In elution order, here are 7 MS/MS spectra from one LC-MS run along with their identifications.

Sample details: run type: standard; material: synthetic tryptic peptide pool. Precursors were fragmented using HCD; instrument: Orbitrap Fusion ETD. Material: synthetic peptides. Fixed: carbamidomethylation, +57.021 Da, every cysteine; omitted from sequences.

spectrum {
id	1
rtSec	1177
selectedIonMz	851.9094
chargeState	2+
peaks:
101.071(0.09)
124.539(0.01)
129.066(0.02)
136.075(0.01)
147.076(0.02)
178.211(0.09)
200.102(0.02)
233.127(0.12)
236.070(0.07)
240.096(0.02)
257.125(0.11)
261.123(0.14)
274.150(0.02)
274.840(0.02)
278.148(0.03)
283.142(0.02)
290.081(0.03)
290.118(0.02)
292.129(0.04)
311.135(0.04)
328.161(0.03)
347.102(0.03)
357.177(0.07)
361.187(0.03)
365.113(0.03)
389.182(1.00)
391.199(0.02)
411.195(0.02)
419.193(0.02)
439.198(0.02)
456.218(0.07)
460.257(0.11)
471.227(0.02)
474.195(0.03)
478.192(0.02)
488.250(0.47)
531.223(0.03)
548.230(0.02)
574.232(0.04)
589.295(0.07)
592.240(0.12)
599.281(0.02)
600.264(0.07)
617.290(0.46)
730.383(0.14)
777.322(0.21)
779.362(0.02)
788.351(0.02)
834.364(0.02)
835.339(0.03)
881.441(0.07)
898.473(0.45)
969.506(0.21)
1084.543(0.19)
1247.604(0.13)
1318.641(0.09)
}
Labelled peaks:
  898.473 y9
  969.506 y10
  1084.543 y11
  730.383 y7
  1247.604 y12
  257.125 b3
  101.071 a2
  1318.641 y13
  456.218 b5
  881.441 y9-NH3
  328.161 int AQQ
  147.076 y1
  478.192 int QAYD
  129.066 b2
  240.096 b3-NH3
  779.362 y15-NH3++
  439.198 b5-NH3
  136.075 imm. Y
Interpretation: GAQQAYDAPAPSRGSVQ
Conf.: 99%

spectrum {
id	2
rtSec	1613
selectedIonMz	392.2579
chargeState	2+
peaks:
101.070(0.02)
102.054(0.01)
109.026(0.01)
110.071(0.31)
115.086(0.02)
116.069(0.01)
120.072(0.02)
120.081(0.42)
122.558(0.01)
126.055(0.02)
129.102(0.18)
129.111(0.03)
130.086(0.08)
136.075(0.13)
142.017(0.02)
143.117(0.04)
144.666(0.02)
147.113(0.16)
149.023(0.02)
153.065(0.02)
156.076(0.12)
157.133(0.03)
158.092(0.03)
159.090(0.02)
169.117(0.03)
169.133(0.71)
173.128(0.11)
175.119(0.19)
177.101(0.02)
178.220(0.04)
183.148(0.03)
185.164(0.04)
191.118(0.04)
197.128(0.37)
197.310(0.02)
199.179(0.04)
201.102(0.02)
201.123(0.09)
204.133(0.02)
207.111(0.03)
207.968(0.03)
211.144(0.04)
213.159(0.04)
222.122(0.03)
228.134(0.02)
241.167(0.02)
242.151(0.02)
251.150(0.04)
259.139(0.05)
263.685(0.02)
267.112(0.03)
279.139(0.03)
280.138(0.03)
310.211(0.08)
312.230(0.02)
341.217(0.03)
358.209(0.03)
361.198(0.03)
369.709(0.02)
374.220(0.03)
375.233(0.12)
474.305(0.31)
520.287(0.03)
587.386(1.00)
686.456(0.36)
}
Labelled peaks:
  587.386 y5
  169.133 a2
  197.128 b2
  686.456 y6
  474.305 y4
  175.119 y1
  375.233 y3
  173.128 int VT-CO
  201.123 int VT
  310.211 b3
  259.139 y2-NH3
  213.159 int VL
  185.164 int VL-CO
  158.092 y1-NH3
  358.209 y3-NH3
  129.111 imm. R
  312.230 int VLV
Interpretation: PVLVVTR
Conf.: 99%

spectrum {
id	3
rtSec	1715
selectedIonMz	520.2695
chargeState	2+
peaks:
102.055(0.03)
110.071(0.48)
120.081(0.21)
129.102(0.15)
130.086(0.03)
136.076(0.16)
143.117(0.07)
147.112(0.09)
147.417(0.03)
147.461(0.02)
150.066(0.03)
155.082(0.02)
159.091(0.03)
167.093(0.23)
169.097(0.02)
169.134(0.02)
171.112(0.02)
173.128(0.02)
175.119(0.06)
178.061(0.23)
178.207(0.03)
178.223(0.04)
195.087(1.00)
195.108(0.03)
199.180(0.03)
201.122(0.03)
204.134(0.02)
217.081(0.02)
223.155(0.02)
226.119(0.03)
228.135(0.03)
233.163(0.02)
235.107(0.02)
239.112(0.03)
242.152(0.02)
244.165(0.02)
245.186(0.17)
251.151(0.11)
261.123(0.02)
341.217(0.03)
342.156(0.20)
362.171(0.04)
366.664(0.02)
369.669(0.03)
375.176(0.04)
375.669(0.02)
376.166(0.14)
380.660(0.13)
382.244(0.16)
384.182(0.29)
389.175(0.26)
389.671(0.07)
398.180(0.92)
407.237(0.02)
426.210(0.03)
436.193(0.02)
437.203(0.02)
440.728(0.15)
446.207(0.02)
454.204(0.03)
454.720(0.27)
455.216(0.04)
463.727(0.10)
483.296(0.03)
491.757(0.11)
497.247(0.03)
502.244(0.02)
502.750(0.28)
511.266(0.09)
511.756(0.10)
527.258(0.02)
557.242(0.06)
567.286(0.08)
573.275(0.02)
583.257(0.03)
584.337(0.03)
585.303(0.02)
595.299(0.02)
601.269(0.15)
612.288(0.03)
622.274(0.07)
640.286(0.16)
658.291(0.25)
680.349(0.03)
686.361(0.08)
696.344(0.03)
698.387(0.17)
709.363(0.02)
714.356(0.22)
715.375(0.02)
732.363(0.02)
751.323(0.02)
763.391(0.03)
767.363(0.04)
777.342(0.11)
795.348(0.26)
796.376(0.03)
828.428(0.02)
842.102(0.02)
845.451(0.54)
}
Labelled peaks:
  195.087 b2
  398.180 b7++
  845.451 y7
  110.071 imm. H
  454.720 b8++
  389.175 b7-H2O++
  795.348 b7
  658.291 b6
  167.093 a2
  120.081 imm. F
  342.156 b3
  245.186 y2
  698.387 y6
  640.286 b6-H2O
  382.244 y3
  777.342 b7-H2O
  251.151 int HL
  491.757 y8++
  511.756 parent-NH3++
  511.266 parent-H2O++
  389.671 b7-NH3++
  557.242 b5
  455.216 b8++ isotope
  767.363 a7
  584.337 y5
  454.204 int NTTH
  483.296 y4
  239.112 int TH
  828.428 y7-NH3
  446.207 b8-NH3++
  223.155 int HL-CO
  242.152 y4++
Interpretation: GHFNTTHLL
Conf.: 99%

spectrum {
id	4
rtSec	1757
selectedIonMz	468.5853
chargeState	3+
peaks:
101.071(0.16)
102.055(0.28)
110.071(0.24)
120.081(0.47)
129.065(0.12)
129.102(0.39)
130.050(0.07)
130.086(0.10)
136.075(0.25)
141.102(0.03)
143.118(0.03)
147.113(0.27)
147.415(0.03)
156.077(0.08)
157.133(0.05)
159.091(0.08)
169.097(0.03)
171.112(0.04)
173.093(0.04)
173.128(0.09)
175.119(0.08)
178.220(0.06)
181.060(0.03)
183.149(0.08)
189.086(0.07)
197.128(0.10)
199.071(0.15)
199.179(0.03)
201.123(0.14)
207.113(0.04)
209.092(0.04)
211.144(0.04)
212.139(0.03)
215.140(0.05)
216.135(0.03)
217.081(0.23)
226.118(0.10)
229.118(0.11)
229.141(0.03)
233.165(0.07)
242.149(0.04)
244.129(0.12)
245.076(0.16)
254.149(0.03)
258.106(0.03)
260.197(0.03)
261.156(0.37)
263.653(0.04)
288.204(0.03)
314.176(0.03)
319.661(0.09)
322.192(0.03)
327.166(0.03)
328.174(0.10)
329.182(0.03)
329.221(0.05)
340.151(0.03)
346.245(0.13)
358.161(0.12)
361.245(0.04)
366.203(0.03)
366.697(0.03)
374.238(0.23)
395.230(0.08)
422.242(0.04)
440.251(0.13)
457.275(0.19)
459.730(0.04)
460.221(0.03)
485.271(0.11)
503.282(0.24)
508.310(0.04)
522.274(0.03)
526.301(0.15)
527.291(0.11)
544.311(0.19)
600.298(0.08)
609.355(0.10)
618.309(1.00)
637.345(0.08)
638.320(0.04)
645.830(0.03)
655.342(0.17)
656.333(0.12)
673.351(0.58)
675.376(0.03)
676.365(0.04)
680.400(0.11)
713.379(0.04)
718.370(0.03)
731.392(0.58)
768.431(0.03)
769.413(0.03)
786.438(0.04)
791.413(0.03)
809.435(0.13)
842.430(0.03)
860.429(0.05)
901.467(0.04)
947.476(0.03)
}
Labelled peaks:
  618.309 y5
  731.392 y6
  673.351 b6
  129.102 y1-H2O
  261.156 y2
  102.055 imm. E
  147.113 y1
  503.282 y4
  217.081 int SE
  374.238 y3
  544.311 b5
  457.275 b4
  655.342 b6-H2O
  245.076 int DE
  101.071 imm. Q
  199.071 int SE-H2O
  526.301 b5-H2O
  201.123 int SL
  440.251 b4-NH3
  244.129 y2-NH3
  358.161 int ELD
  656.333 b6-NH3
  229.118 int LD
  485.271 y4-H2O
  527.291 b5-NH3
  130.086 y1-NH3
  328.174 b6-H2O++
  173.128 int SL-CO
  600.298 y5-H2O
  189.086 int SE-CO
  860.429 y7
  329.221 b3
  242.149 int LQ
  638.320 y11++
  901.467 b8
  263.653 b5-H2O++
  786.438 b7
  713.379 y6-H2O
  842.430 y7-H2O
  229.141 b4++
  947.476 y8
  340.151 int ELD-H2O
  216.135 b2
  329.182 int SLQ
  366.203 y6++
  768.431 b7-H2O
  769.413 b7-NH3
Interpretation: KSLQSELDEINK
Conf.: 99%

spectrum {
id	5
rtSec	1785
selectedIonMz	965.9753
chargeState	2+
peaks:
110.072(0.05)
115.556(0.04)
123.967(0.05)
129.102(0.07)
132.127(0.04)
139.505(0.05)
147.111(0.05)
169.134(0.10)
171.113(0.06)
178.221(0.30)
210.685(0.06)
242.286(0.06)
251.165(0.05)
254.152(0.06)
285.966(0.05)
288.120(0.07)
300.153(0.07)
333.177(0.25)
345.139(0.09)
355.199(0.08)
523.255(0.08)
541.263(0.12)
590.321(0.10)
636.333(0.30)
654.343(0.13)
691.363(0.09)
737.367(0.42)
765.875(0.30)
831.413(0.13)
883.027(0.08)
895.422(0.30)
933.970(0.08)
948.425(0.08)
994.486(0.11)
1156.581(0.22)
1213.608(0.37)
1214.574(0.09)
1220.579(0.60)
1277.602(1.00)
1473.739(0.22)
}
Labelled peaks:
  1277.602 y13
  1213.608 y13-CH4SO
  895.422 y9
  636.333 b7-H2O
  333.177 y3
  654.343 b7
  831.413 y9-CH4SO
  541.263 b6
  994.486 y10
  590.321 y6
  691.363 y7
  933.970 parent-CH4SO++
  523.255 b6-H2O
  355.199 int TGPV
  300.153 int IGE
  129.102 y1-H2O
  288.120 b3
  171.113 int GL
  254.152 int GPV
  147.111 y1
Interpretation: ETGPVGLPGEVGM(ox)TGSIGEK
Conf.: 90%

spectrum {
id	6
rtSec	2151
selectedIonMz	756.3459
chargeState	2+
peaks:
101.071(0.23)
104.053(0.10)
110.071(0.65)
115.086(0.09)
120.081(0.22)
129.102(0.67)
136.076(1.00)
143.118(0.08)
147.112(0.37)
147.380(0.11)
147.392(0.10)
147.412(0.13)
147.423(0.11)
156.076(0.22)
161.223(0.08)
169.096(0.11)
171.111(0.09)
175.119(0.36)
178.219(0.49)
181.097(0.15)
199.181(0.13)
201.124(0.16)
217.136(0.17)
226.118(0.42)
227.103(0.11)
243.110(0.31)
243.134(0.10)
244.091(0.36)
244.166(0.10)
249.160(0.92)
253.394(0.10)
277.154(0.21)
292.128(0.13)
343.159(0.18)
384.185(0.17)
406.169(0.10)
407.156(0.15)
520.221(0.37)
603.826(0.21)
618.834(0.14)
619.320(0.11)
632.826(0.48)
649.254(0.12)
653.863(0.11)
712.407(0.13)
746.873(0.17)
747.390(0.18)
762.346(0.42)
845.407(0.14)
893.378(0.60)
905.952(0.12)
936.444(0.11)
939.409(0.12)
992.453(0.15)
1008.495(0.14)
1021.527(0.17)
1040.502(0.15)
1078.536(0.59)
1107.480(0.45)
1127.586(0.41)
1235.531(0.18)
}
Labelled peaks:
  136.076 imm. Y
  249.160 a2
  110.071 imm. H
  893.378 y7
  1107.480 y9
  762.346 y6
  244.091 int QD
  243.110 y2
  101.071 imm. Q
  156.076 y1
  277.154 b2
  343.159 int QDV
  1235.531 y10
  992.453 b8
  407.156 int YQD
  845.407 b7-H2O
  292.128 int YQ
  649.254 y5
  619.320 b5
  243.134 int LE
  406.169 y3
  104.053 imm. M
Interpretation: LYQDVMLENYSH
Conf.: 99%

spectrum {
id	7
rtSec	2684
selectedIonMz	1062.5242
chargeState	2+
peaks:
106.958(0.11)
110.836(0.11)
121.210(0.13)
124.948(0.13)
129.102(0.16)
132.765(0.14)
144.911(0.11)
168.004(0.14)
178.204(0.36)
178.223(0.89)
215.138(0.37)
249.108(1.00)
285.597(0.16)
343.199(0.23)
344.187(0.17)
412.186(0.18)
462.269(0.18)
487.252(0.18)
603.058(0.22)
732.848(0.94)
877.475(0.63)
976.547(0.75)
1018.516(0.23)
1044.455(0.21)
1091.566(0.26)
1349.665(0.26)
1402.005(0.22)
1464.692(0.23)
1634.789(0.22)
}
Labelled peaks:
  249.108 y2
  732.848 b13++
  976.547 b9
  877.475 b8
  215.138 int LT
  1349.665 b12
  1091.566 b10
  1464.692 b13
  343.199 int GALT
  1634.789 b15
  344.187 y3-H2O
Interpretation: LLLEHEAAVDEEDAVGALTE
Conf.: 90%